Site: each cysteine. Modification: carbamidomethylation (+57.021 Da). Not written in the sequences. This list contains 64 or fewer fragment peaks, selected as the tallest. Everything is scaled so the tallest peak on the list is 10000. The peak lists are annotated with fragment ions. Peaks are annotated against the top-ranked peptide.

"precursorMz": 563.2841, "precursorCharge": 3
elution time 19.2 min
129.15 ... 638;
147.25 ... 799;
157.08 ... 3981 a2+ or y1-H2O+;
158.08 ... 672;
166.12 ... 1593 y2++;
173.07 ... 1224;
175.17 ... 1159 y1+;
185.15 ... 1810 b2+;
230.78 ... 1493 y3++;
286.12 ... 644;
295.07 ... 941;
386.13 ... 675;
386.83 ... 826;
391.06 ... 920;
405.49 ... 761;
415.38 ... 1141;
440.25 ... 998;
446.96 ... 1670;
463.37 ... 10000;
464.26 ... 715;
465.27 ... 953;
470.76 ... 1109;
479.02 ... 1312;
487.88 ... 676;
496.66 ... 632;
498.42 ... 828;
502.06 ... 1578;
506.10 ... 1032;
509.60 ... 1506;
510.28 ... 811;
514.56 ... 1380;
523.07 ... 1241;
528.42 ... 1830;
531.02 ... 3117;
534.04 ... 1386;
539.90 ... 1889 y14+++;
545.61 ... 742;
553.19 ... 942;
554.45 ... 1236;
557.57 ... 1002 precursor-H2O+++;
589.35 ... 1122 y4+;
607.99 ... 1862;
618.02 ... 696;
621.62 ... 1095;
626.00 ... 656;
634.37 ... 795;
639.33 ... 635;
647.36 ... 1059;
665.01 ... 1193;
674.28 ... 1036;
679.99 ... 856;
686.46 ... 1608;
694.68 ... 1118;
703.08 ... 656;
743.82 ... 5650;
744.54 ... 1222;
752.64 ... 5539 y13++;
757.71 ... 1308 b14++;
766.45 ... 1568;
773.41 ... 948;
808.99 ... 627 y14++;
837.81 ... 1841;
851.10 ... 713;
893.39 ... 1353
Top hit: AIDESGRAGLEEERR, probability 99%
Chemical formula: C67H114N24O27
Calculated monoisotopic mass: 1686.8285 Da
Precursor error: +1.2 ppm
Cleavages seen: 6 of 14
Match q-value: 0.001
Measured neutral mass: 1686.830 Da

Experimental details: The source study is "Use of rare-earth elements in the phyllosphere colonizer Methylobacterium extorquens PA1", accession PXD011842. The sample was taken from Methylorubrum extorquens PA1. Proteolysis: trypsin. Precursors were fragmented using HCD; instrument: Orbitrap Fusion. Fragment masses are of low resolution, good to about 0.5 m/z.